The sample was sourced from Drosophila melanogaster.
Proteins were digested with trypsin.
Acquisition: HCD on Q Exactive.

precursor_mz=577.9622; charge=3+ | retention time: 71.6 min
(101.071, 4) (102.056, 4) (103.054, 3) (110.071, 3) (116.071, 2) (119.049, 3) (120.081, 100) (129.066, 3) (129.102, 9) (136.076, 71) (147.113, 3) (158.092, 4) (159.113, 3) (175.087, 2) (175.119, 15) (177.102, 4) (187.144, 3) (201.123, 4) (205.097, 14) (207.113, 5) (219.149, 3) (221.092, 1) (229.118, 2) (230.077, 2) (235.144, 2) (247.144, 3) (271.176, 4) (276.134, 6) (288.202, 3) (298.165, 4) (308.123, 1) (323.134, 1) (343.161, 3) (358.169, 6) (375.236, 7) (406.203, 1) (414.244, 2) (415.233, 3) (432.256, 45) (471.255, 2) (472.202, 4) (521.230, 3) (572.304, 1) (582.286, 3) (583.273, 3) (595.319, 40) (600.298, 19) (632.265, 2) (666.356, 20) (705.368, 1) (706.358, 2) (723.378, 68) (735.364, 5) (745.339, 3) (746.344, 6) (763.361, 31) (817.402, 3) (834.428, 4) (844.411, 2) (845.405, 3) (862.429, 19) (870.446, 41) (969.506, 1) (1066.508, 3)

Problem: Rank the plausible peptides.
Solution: KNDLEYVFGAYGSLR, very strong

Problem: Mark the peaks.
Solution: internal-GA-CO (101.071); immonium E (102.056); immonium F (120.081); internal-GA (129.066); immonium Y (136.076); y1-NH3 (158.092); y1 (175.119); internal-FG-CO (177.102); internal-SL (201.123); internal-FG (205.097); internal-VF-CO (219.149); internal-YG (221.092); internal-DL (229.118); internal-ND (230.077); internal-VF (247.144); y2-NH3 (271.176); internal-FGA (276.134); y2 (288.202); y5++ (298.165); internal-YGS (308.123); internal-NDL (343.161); b3 (358.169); y3 (375.236); y4-H2O (414.244); y4-NH3 (415.233); y4 (432.256); b4 (471.255); internal-NDLE (472.202); a5 (572.304); b5-H2O (582.286); b5-NH3 (583.273); y5 (595.319); b5 (600.298); y6 (666.356); y7-H2O (705.368); y7-NH3 (706.358); y7 (723.378); a6 (735.364); b6 (763.361); b7-H2O (844.411); b7-NH3 (845.405); b7 (862.429); y8 (870.446); y9 (969.506)